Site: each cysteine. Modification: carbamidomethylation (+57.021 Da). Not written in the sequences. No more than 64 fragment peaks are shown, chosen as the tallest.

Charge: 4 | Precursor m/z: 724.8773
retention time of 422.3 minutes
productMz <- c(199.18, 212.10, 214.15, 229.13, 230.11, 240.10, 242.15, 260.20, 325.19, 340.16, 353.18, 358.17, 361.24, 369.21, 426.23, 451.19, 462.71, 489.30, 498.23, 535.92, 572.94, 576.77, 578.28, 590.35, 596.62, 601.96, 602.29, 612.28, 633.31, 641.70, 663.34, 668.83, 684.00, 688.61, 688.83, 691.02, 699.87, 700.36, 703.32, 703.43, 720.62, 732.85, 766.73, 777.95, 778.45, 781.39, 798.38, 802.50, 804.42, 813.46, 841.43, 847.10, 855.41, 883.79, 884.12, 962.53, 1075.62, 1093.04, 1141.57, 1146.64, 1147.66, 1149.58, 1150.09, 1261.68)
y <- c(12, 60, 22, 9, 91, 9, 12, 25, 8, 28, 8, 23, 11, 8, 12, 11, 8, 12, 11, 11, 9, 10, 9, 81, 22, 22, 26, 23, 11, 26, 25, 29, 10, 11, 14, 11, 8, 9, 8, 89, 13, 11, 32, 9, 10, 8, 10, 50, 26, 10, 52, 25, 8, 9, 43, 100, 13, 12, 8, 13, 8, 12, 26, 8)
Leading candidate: GATQQILDEADRSLHDALCVLTQTIK
Probability: 0.99
Mods: only the fixed ones
Precursor mass error: +1.4 ppm
Bond coverage: 16 of 25
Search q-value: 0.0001
Source protein: T-complex protein 1 subunit beta (TRIADDRAFT_61824, B3SC24)
Residues: 408-433
Observed mass: 2895.480 Da
Order taken from the database: G1-T3, D8-L14, I25-K26
Fragment matches: b3-H2O (212.10); internal QI-CO (214.15); b3 (230.11); internal QI (242.15); y2 (260.20); b4-H2O (340.16); b4 (358.17); y3 (361.24); y4 (489.30); y5 (590.35); y12++ (699.87); y6 (703.43); p-NH3++++ (720.62); y20+++ (766.73); y7 (802.50); y21+++ (804.42); y22+++ (847.10); y8 (962.53); y9 (1075.62); y19++ (1093.04); y10 (1146.64); y20++ (1149.58); y20++ iso1 (1150.09); y11 (1261.68)

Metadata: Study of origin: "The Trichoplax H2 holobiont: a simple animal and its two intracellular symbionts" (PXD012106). Taxonomy: Trichoplax sp. H2. Sample details: material: whole animals. Digested with trypsin. Run on Q Exactive, fragmented with HCD.